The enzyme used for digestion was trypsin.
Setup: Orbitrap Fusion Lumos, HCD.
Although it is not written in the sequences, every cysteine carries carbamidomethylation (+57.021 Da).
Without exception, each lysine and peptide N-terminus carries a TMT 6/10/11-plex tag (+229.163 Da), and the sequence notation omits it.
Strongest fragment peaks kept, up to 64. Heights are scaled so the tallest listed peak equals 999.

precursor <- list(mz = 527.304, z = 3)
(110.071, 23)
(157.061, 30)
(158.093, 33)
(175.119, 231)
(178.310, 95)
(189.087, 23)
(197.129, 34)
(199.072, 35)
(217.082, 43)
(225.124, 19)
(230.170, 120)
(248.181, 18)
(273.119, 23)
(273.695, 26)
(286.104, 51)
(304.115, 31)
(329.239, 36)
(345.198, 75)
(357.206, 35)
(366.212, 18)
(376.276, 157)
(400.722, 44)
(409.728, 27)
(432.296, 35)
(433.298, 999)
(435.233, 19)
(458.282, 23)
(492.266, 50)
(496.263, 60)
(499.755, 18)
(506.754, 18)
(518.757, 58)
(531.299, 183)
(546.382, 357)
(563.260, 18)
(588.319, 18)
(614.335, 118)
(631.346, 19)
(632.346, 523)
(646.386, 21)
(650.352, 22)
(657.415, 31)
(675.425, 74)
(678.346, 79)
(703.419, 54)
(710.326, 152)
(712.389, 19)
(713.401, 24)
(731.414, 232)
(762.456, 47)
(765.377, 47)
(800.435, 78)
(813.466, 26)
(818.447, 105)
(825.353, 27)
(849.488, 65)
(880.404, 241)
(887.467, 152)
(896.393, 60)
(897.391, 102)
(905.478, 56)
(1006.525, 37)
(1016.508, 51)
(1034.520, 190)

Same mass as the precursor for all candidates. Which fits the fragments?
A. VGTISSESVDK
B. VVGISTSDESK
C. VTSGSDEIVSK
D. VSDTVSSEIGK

Selected: D, VSDTVSSEIGK.

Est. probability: 99%
Matched peaks:
internal-DT-28	189.087
internal-DT-18	199.072
internal-DT	217.082
intact tag	230.170
y3^2	273.695
internal-SDT-18	286.104
internal-SDT	304.115
b1	329.239
y1	376.276
y2	433.298
b3	531.299
y3	546.382
b4-18	614.335
b4	632.346
y4-18	657.415
y4	675.425
a5	703.419
b5-18	713.401
b5	731.414
y5	762.456
b6-18	800.435
b6	818.447
y6	849.488
b7-18	887.467
b7	905.478
a8	1006.525
b8-18	1016.508
b8	1034.520